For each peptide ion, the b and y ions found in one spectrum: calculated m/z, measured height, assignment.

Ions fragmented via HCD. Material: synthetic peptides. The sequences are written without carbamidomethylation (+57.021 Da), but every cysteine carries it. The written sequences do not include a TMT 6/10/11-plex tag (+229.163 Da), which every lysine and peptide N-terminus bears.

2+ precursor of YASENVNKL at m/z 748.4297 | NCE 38
393.234	999	b1
464.271	549	b2
489.360	380	y2
551.303	270	b3
603.403	559	y3
680.345	440	b4
682.882	240	b8++
702.471	190	y4
794.388	609	b5
816.514	240	y5
893.457	290	b6
945.557	100	y6
1007.500	190	b7
1032.589	220	y7
1103.626	300	y8

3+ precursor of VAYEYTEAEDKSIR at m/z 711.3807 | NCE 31
175.119	270	y1
288.203	20	y2
329.239	250	b1
366.750	999	y4++
375.235	50	y3
400.276	120	b2
424.264	190	y5++
488.785	20	y6++
524.303	400	y7++
563.339	100	b3
588.825	40	y8++
639.349	60	y9++
692.382	350	b4
720.880	240	y10++
732.493	70	y4
785.402	90	y11++
847.520	30	y5
855.445	150	b5
866.933	180	y12++
879.454	100	b11++
902.452	539	y13++
922.970	190	b12++
956.493	90	b6
976.562	50	y6
979.512	280	b13++
1047.600	60	y7
1085.535	170	b7
1156.572	50	b8
1176.642	60	y8
1285.615	80	b9
1400.642	330	b10
1440.753	30	y10
1569.796	20	y11

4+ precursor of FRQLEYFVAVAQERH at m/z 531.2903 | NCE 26
156.077	80	y1
156.593	40	y2++
285.143	40	y4++
312.178	30	y2
320.662	210	y5++
370.196	120	y6++
405.714	50	y7++
441.220	120	y3
452.266	20	b5++
533.798	150	b6++
569.279	290	y4
607.332	460	b7++
640.316	440	y5
656.362	220	b14+++
656.866	519	b8++
692.385	999	b9++
739.385	110	y6
741.919	240	b10++
777.438	40	b11++
810.422	60	y7
905.988	20	b13++

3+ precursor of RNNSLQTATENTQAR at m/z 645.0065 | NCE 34
175.119	280	y1
193.639	30	b1++
246.156	60	y2
250.661	70	b2++
307.682	70	b3++
351.198	200	b4++
374.215	60	y3
407.740	270	b5++
410.201	40	y7++
471.770	999	b6++
475.262	110	y4
522.293	589	b7++
557.812	519	b8++
589.305	350	y5
608.336	260	b9++
614.357	30	b3
672.857	350	b10++
701.389	50	b4
718.348	310	y6
729.879	260	b11++
780.402	140	b12++
814.473	110	b5
819.396	589	y7
844.432	190	b13++
879.950	130	b14++
890.433	430	y8
942.532	80	b6
991.480	400	y9
1114.617	20	b8
1119.539	160	y10
1232.623	30	y11

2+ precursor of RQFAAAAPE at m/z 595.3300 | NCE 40
148.060	30	y1
245.113	999	y2
316.150	40	y3
366.721	110	b4++
386.271	60	b1
402.240	330	b5++
437.758	350	b6++
473.277	100	b7++
661.398	10	b3
732.435	50	b4
803.473	140	b5
874.510	200	b6
945.547	80	b7

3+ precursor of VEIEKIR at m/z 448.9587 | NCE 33
175.119	539	y1
288.203	30	y2
323.234	280	y3++
329.239	110	b1
387.755	30	y4++
444.297	509	y5++
458.281	380	b2
508.819	170	y6++
529.337	999	b5++
571.365	170	b3
585.879	549	b6++
700.408	110	b4
1016.630	30	y6

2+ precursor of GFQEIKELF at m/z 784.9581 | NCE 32
287.192	100	b1
434.260	120	b2
562.319	100	b3
581.355	280	b6++
645.877	999	b7++
691.361	230	b4
702.419	979	b8++
765.471	160	y4
804.445	130	b5
878.555	110	y5
1007.597	70	y6
1135.656	70	y7
1282.724	30	y8

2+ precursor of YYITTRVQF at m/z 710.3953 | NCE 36
166.086	110	y1
294.145	100	y2
393.234	719	b1
514.292	629	b6++
549.314	100	y4
556.297	809	b2
563.827	130	b7++
627.856	320	b8++
650.362	150	y5
669.381	989	b3
751.410	380	y6
770.429	609	b4
864.494	440	y7
871.476	220	b5
1027.577	999	b6
1126.646	20	b7

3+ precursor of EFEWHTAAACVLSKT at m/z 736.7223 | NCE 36
120.066	20	y1
359.213	120	b1
477.323	290	y2
479.735	779	b5++
506.281	110	b2
530.258	989	b6++
564.355	839	y3
565.777	579	b7++
601.296	859	b8++
635.324	999	b3
636.814	400	b9++
677.440	859	y4
716.829	120	b10++
766.364	30	b11++
776.508	330	y5
821.403	749	b4
936.539	380	y6
958.462	120	b5
1007.576	300	y7
1059.510	30	b6
1078.613	220	y8
1149.650	140	y9
1201.584	30	b8
1250.698	90	y10

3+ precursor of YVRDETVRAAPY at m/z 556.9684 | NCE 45
182.081	40	y1
279.134	999	y2
324.705	110	b3++
350.171	40	y3
382.219	280	b4++
393.234	470	b1
446.740	180	b5++
492.302	220	b2
497.264	270	b6++
546.798	200	b7++
577.309	50	y5
589.302	20	y10++
624.849	20	b8++
638.836	40	y11++
648.403	10	b3
676.378	90	y6
763.430	10	b4
777.425	100	y7
892.473	20	b5
906.468	80	y8
993.520	30	b6
1021.495	60	y9
1092.589	30	b7